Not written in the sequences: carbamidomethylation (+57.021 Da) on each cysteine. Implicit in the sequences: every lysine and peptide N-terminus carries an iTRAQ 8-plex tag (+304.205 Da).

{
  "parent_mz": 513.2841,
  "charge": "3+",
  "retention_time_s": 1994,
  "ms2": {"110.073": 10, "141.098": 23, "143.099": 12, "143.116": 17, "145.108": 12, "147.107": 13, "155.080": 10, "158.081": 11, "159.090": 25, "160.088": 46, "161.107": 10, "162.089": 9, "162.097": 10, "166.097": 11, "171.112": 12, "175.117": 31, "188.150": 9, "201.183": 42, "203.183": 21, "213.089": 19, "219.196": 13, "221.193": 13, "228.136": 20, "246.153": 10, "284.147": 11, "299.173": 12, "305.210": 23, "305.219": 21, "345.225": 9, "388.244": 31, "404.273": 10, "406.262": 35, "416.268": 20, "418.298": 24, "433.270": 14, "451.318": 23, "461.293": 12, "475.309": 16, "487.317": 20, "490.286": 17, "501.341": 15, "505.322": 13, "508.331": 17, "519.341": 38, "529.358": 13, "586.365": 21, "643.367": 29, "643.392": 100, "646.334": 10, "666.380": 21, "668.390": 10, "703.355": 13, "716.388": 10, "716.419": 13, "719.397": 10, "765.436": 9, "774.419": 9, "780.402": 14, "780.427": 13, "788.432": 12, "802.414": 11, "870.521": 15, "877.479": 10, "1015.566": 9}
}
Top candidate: AGGPEGPPWLPR
ID confidence: 90%
Mods: only the fixed ones
Calculated monoisotopic mass: 1536.8356 Da
Bond coverage: 6 of 11
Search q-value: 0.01
Protein: Tubulin--tyrosine ligase-like protein 12 (Ttll12, Q3UDE2)
Residues: 373-384
Neutral mass: 1536.830 Da
Fragment ions: 159.090 is immonium W | 175.117 is y1 | 305.210 is whole tag | 433.270 is b2 | 490.286 is b3 | 668.390 is y5 | 716.388 is b5 | 765.436 is y6

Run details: Taxonomy: Mus musculus. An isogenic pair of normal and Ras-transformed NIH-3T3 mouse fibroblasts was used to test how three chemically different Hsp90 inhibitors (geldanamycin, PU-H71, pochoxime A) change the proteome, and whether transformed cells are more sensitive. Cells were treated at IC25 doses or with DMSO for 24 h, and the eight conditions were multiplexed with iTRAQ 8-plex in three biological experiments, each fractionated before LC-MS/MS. Conditions of this sample: material: cultured fibroblast cells; time: 24 h treatment; medium: DMEM with 10% fetal bovine serum; mixed in run: normal NIH-3T3 and Ras-transformed NIH-3T3 cells treated with vehicle (DMSO), geldanamycin, PU-H71 or pochoxime A. The peptides result from digestion with trypsin. Acquisition was done on TripleTOF 5600.